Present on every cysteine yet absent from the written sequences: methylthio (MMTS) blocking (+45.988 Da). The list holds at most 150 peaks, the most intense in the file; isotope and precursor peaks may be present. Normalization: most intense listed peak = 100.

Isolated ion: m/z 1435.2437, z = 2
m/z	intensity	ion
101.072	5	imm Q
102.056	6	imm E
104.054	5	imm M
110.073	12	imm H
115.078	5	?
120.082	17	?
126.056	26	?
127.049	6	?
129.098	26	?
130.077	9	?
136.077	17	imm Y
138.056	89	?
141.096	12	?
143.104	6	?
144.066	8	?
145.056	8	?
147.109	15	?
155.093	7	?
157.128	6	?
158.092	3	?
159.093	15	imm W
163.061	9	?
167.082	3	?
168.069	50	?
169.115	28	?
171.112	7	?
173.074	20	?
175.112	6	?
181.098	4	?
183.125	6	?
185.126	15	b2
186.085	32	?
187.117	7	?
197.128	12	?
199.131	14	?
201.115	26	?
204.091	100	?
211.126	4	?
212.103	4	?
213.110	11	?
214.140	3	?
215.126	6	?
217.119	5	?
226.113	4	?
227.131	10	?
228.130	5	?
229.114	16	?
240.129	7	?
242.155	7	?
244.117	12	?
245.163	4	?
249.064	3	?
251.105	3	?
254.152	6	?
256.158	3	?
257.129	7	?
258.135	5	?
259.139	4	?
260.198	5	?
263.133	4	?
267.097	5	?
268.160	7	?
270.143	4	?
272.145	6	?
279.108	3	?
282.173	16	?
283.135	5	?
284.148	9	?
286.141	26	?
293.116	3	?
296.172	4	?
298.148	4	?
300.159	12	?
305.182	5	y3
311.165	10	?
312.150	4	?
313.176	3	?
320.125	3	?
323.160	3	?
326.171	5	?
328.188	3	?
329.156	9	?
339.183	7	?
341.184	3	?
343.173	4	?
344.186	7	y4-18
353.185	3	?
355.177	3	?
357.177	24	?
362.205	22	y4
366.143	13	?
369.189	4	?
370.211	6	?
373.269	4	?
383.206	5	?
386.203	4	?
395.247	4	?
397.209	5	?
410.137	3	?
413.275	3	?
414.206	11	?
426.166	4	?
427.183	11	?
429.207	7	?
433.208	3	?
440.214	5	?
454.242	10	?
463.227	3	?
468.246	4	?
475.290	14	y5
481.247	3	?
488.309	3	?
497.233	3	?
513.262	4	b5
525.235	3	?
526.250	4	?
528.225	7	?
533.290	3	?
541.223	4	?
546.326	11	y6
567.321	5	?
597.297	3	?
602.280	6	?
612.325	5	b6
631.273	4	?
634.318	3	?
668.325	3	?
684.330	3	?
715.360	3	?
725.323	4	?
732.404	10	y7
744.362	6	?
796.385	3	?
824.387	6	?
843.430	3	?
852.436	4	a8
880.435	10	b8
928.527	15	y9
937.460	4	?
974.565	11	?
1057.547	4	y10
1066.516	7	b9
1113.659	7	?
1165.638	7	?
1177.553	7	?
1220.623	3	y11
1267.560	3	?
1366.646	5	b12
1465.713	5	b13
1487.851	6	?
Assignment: AIAEQVMHWSNVVLAYEPVWAIGTGK
Match probability: 99%
Elemental formula: C133H201N33O36S
Theoretical neutral mass: 2868.4633 Da
Cleavages seen: 15 of 25

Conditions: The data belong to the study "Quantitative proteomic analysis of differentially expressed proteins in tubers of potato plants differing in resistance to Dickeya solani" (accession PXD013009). The sample under study is from Solanum tuberosum. The study compares tuber proteomes of potato cultivars and diploid Solanum hybrid clones that are highly resistant or susceptible to the soft-rot bacterium Dickeya solani. Tubers were wounded and inoculated with bacteria, mock-inoculated with water, or left intact, and sampled 8 hours later for label-free proteomics. Lyophilized tuber tissue solubilized in ammonium bicarbonate/SDS, acetone precipitated, Lys-C and trypsin digested; nanoACQUITY BEH C18 nano-LC (5-35% acetonitrile, 180 min) coupled to Q Exactive, data-dependent MS/MS. Recorded for this sample: material: tuber tissue. The digestion used trypsin. MS/MS acquired on Q Exactive.